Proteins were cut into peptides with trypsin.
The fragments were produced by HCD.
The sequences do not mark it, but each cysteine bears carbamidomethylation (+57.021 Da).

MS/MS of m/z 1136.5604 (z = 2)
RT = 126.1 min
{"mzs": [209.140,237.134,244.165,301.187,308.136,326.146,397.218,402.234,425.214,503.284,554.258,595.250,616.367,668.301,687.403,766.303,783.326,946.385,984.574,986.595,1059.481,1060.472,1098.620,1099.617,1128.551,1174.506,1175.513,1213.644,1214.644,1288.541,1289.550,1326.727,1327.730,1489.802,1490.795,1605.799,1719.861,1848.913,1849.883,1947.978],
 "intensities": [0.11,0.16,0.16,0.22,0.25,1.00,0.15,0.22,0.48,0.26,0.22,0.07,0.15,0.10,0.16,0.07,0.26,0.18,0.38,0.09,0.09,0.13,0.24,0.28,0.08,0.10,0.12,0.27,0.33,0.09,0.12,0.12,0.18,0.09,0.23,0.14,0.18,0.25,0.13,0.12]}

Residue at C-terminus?
K, lysine.

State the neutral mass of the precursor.
The m/z less the proton mass (1.00728), all multiplied by 2, is 2271.106 Da.

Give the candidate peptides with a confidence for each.
TSHVENDYIDNPSLALTTGPK, firm

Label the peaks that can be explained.
ion	m/z
internal HV-CO	209.14
internal HV	237.13
y2	244.17
y3	301.19
b3-H2O	308.14
b3	326.15
a4	397.22
y4	402.23
b4	425.21
y5	503.28
b5	554.26
y6	616.37
b6	668.30
y7	687.40
b7-NH3	766.30
b7	783.33
b8	946.39
y10	984.57
b9	1059.48
y11	1098.62
y11 M+1	1099.62
b10	1174.51
b10 M+1	1175.51
y12	1213.64
y12 M+1	1214.64
b11	1288.54
b11 M+1	1289.55
y13	1326.73
y13 M+1	1327.73
y14	1489.80

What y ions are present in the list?
y2, y3, y4, y5, y6, y7, y10, y11, y12, y13 and y14.

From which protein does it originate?
Protein sprouty homolog 4 (SPRY4, Q9C004), residues 45 to 65.